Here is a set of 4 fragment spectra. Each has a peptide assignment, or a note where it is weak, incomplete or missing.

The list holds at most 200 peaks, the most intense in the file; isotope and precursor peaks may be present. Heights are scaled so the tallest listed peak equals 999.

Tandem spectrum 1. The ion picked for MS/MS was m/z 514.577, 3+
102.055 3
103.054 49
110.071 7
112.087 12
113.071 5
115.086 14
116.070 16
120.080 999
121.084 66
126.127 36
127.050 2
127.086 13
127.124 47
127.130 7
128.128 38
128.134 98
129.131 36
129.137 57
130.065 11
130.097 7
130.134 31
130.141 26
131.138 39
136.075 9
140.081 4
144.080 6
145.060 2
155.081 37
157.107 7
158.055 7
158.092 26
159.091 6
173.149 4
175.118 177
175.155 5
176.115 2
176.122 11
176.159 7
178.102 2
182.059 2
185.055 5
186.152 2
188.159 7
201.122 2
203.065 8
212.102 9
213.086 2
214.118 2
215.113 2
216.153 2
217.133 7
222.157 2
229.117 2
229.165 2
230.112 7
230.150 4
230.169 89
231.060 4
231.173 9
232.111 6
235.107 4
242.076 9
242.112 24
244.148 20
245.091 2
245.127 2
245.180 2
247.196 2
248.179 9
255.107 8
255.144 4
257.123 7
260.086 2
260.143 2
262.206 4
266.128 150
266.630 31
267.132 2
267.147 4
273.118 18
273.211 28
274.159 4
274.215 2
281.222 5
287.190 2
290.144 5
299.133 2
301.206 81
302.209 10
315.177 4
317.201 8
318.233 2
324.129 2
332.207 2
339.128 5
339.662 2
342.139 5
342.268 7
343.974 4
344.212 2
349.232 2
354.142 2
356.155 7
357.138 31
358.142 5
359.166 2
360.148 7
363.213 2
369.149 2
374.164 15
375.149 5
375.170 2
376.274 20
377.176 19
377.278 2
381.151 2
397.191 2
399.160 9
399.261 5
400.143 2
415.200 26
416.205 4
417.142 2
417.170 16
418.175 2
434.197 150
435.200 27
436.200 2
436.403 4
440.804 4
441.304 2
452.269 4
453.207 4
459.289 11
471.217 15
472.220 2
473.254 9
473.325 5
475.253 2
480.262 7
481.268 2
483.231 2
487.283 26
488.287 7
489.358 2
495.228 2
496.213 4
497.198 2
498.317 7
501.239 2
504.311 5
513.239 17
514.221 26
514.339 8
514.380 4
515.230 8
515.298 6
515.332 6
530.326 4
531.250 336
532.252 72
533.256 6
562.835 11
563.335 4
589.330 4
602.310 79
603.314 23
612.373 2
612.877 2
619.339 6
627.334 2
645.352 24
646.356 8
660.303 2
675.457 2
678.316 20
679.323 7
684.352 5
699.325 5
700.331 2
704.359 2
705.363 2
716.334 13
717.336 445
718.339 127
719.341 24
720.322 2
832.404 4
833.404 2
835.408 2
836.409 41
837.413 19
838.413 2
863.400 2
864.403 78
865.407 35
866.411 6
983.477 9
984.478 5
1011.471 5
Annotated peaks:
175.118 → y1
290.144 → y2
377.176 → y3
434.197 → y4
531.250 → y5
266.128 → y5++
678.316 → y6
339.662 → y6++
301.206 → b1
487.283 → b2
602.310 → b3
717.336 → b4
864.403 → b5
1011.471 → b6
157.107 → y1-H2O
158.092 → y1-NH3
273.118 → y2-NH3
359.166 → y3-H2O
360.148 → y3-NH3
417.170 → y4-NH3
257.123 → y5-H2O++
660.303 → y6-H2O
699.325 → b4-H2O
273.211 → a1
459.289 → a2
836.409 → a5
983.477 → a6
127.050 → int(GS-H2O)
127.086 → int(PG-CO)
145.060 → int(GS)
155.081 → int(PG)
185.055 → int(SD-H2O)
203.065 → int(SD)
217.133 → int(FP-CO)
231.060 → int(DD)
242.076 → int(GSD-H2O)
242.112 → int(PGS)
245.127 → int(FP)
260.086 → int(GSD)
357.138 → int(PGSD)
417.142 → int(WDD)
112.087 → R-NH3 immonium
120.080 → F immonium
159.091 → W immonium
230.169 → whole tag
126.127 → tag reporter
127.124 → tag reporter
127.130 → tag reporter
128.128 → tag reporter
128.134 → tag reporter
129.131 → tag reporter
129.137 → tag reporter
130.134 → tag reporter
130.141 → tag reporter
131.138 → tag reporter
121.084 → F immonium M+1
176.122 → y1 M+1
231.173 → whole tag M+1
266.630 → y5++ M+1
267.132 → y5++ M+2
274.215 → a1 M+1
302.209 → b1 M+1
358.142 → int(PGSD) M+1
418.175 → y4-NH3 M+1
435.200 → y4 M+1
436.200 → y4 M+2
488.287 → b2 M+1
532.252 → y5 M+1
533.256 → y5 M+2
603.314 → b3 M+1
679.323 → y6 M+1
700.331 → b4-H2O M+1
718.339 → b4 M+1
719.341 → b4 M+2
837.413 → a5 M+1
838.413 → a5 M+2
865.407 → b5 M+1
866.411 → b5 M+2
984.478 → a6 M+1
Putative IDs:
1. [+229.1629]-AWDDFFPGSDR: 99%
Formula: C68[13C]4H97N16[15N]O21
Monoisotopic mass: 1540.7149 Da

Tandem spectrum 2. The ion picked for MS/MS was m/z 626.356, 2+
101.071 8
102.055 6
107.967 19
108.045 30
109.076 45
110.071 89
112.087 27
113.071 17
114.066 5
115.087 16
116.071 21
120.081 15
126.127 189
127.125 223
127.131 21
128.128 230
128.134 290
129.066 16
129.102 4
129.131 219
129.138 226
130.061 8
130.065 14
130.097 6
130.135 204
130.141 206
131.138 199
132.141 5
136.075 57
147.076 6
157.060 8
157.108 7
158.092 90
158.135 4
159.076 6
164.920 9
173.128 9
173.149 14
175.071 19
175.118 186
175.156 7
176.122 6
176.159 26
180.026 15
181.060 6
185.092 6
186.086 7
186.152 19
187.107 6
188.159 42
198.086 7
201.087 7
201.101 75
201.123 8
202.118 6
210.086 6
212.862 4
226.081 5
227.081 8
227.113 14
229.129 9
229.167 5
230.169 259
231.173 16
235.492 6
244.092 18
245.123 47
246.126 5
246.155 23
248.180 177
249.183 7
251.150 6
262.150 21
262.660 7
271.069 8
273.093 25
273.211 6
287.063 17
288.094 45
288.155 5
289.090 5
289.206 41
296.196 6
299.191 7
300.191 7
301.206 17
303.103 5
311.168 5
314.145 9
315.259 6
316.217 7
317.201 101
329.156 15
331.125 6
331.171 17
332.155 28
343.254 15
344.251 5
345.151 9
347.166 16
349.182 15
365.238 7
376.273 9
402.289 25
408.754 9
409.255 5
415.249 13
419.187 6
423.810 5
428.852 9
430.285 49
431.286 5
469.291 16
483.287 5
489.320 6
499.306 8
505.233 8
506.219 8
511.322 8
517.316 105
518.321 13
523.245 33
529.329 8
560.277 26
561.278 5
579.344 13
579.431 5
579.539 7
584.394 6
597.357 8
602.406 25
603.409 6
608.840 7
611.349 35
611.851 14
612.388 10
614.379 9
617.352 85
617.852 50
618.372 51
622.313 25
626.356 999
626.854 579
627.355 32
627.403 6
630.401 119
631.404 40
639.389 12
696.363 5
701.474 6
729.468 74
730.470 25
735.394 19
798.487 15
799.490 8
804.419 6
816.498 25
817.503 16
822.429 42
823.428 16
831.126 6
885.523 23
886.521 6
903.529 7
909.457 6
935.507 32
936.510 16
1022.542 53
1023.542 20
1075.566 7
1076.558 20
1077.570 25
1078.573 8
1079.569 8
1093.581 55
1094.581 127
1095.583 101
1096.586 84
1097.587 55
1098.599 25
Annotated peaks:
175.118 → y1
262.150 → y2
349.182 → y3
523.245 → y5
622.313 → y6
735.394 → y7
822.429 → y8
935.507 → y9
317.201 → b1
430.285 → b2
517.316 → b3
630.401 → b4
729.468 → b5
816.498 → b6
903.529 → b7
157.108 → y1-H2O
158.092 → y1-NH3
245.123 → y2-NH3
331.171 → y3-H2O
332.155 → y3-NH3
419.187 → y4-NH3
505.233 → y5-H2O
506.219 → y5-NH3
804.419 → y8-H2O
499.306 → b3-H2O
612.388 → b4-H2O
798.487 → b6-H2O
885.523 → b7-H2O
289.206 → a1
402.289 → a2
489.320 → a3
602.406 → a4
701.474 → a5
617.352 → p-H2O++
626.356 → p++
300.191 → int(SLV)
112.087 → R-NH3 immonium
230.169 → whole tag
126.127 → tag reporter
127.125 → tag reporter
127.131 → tag reporter
128.128 → tag reporter
128.134 → tag reporter
129.131 → tag reporter
129.138 → tag reporter
130.135 → tag reporter
130.141 → tag reporter
131.138 → tag reporter
132.141 → tag reporter M+1
176.122 → y1 M+1
231.173 → whole tag M+1
246.126 → y2-NH3 M+1
431.286 → b2 M+1
518.321 → b3 M+1
603.409 → a4 M+1
617.852 → p-H2O++ M+1
626.854 → p++ M+1
627.355 → p++ M+2
631.404 → b4 M+1
730.470 → b5 M+1
799.490 → b6-H2O M+1
817.503 → b6 M+1
823.428 → y8 M+1
886.521 → b7-H2O M+1
936.510 → y9 M+1
Putative IDs:
1. [+229.1629]-SLSLVSSSSR: 99%
Formula: C49[13C]4H95N14[15N]O19
Monoisotopic mass: 1250.7033 Da

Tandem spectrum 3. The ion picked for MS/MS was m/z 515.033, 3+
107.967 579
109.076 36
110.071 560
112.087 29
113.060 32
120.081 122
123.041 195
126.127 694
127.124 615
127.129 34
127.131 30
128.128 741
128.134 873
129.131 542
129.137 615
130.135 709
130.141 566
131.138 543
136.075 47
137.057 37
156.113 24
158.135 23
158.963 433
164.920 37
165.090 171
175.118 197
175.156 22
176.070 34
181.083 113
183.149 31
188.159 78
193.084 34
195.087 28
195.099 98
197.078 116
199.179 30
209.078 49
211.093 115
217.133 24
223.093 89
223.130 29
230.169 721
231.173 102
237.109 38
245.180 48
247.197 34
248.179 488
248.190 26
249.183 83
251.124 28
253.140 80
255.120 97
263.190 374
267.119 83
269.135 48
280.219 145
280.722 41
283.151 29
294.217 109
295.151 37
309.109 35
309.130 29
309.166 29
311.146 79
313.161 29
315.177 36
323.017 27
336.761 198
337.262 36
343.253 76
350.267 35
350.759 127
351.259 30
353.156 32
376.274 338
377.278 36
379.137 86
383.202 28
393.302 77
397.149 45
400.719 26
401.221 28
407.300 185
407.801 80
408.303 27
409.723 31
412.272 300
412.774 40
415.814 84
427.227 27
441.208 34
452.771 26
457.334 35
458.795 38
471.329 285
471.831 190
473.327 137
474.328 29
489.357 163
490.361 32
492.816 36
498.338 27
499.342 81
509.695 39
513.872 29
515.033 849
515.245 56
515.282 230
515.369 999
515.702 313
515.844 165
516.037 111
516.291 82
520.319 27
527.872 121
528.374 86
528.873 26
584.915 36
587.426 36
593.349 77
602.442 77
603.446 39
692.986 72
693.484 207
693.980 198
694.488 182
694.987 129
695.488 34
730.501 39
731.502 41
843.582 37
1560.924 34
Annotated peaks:
376.274 → y1
489.357 → y2
245.180 → y2++
602.442 → y3
730.501 → y4
843.582 → y5
587.426 → b1
294.217 → b1++
350.759 → b2++
407.300 → b3++
471.329 → b4++
527.872 → b5++
515.033 → p+++
230.169 → whole tag
126.127 → tag reporter
127.124 → tag reporter
127.129 → tag reporter
127.131 → tag reporter
128.128 → tag reporter
128.134 → tag reporter
129.131 → tag reporter
129.137 → tag reporter
130.135 → tag reporter
130.141 → tag reporter
131.138 → tag reporter
231.173 → whole tag M+1
351.259 → b2++ M+1
377.278 → y1 M+1
407.801 → b3++ M+1
408.303 → b3++ M+2
471.831 → b4++ M+1
490.361 → y2 M+1
515.369 → p+++ M+1
515.702 → p+++ M+2
516.037 → p+++ M+3
528.374 → b5++ M+1
528.873 → b5++ M+2
603.446 → y3 M+1
Putative IDs:
1. [+229.1629]-K[+229.1629]ILQLIK[+229.1629]: 50%
2. [+229.1629]-K[+229.1629]ILQLLK[+229.1629]: 50%

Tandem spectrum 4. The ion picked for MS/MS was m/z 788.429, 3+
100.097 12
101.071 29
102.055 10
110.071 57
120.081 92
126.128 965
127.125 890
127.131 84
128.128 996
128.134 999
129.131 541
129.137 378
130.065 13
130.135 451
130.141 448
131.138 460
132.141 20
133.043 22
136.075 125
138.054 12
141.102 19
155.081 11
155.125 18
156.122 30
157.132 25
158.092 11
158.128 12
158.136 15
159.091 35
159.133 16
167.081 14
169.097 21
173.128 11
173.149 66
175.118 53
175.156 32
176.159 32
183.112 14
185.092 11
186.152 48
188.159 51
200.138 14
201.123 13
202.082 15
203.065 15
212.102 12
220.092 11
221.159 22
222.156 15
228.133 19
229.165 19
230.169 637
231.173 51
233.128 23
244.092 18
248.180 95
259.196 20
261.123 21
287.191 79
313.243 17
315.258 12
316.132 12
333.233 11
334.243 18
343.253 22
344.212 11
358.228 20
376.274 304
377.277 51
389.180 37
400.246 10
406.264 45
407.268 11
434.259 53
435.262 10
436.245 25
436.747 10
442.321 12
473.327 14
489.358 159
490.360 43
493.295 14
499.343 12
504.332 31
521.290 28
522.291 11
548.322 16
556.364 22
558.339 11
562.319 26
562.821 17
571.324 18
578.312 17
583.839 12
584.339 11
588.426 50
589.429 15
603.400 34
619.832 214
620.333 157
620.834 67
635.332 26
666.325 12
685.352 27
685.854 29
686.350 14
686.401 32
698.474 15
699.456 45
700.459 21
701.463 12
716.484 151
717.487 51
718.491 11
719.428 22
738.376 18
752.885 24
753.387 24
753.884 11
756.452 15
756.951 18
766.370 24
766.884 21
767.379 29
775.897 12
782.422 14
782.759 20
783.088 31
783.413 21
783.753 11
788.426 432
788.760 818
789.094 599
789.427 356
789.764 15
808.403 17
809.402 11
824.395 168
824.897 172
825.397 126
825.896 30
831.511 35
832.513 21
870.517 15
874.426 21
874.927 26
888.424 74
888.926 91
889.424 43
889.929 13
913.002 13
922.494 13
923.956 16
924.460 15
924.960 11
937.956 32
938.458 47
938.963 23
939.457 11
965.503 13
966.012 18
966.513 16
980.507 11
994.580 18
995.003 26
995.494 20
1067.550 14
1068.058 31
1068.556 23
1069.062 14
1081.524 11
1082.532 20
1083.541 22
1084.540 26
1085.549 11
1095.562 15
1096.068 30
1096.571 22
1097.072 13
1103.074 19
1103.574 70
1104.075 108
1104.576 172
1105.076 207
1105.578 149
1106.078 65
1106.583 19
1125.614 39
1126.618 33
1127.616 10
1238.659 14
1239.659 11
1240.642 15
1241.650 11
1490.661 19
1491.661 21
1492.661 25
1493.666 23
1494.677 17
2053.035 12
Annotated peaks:
376.274 → y1
489.358 → y2
588.426 → y3
716.484 → y4
831.511 → y5
994.580 → y6
1125.614 → y7
1240.642 → y8
965.503 → y13++
287.191 → b1
434.259 → b2
521.290 → b3
578.312 → b4
635.332 → b5
766.370 → b6
562.319 → b7++
1238.659 → b8
619.832 → b8++
685.352 → b9++
766.884 → b10++
824.395 → b11++
888.424 → b12++
937.956 → b13++
698.474 → y4-H2O
699.456 → y4-NH3
259.196 → a1
406.264 → a2
493.295 → a3
738.376 → a6
782.422 → p-H2O+++
788.426 → p+++
202.082 → int(SGG)
101.071 → Q immonium
120.081 → F immonium
136.075 → Y immonium
230.169 → whole tag
126.128 → tag reporter
127.125 → tag reporter
127.131 → tag reporter
128.128 → tag reporter
128.134 → tag reporter
129.131 → tag reporter
129.137 → tag reporter
130.135 → tag reporter
130.141 → tag reporter
131.138 → tag reporter
132.141 → tag reporter M+1
231.173 → whole tag M+1
377.277 → y1 M+1
407.268 → a2 M+1
435.262 → b2 M+1
490.360 → y2 M+1
522.291 → b3 M+1
562.821 → b7++ M+1
589.429 → y3 M+1
620.333 → b8++ M+1
620.834 → b8++ M+2
685.854 → b9++ M+1
686.350 → b9++ M+2
700.459 → y4-NH3 M+1
701.463 → y4-NH3 M+2
717.487 → y4 M+1
718.491 → y4 M+2
767.379 → b10++ M+1
782.759 → p-H2O+++ M+1
783.088 → p-H2O+++ M+2
788.760 → p+++ M+1
789.094 → p+++ M+2
789.427 → p+++ M+3
824.897 → b11++ M+1
825.397 → b11++ M+2
825.896 → b11++ M+3
832.513 → y5 M+1
888.926 → b12++ M+1
889.424 → b12++ M+2
889.929 → b12++ M+3
938.458 → b13++ M+1
938.963 → b13++ M+2
939.457 → b13++ M+3
966.012 → y13++ M+1
966.513 → y13++ M+2
1126.618 → y7 M+1
1127.616 → y7 M+2
1239.659 → b8 M+1
1241.650 → y8 M+1
Putative IDs:
1. [+229.1629]-GFSGGMK[+229.1629]DMYDQVLK[+229.1629]: 99%
Formula: C97[13C]12H174N21[15N]3O29S2
Monoisotopic mass: 2362.2634 Da

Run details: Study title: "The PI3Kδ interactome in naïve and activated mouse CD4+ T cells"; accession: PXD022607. Biological source: Mus musculus. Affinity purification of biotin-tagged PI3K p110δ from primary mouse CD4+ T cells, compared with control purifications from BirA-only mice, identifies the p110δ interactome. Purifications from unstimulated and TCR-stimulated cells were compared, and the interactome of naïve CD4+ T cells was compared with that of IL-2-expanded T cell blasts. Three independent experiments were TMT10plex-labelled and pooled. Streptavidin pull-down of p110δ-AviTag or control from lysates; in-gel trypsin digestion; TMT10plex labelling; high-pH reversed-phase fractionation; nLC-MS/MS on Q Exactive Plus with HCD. Experimental condition: material: CD4+ T cell blasts; extract: streptavidin affinity purification; mixed: p110δ-AviTag vs control pull-down, unstimulated vs TCR-stimulated. For digestion, trypsin was used. Fragmentation: HCD; instrument: Q Exactive Plus.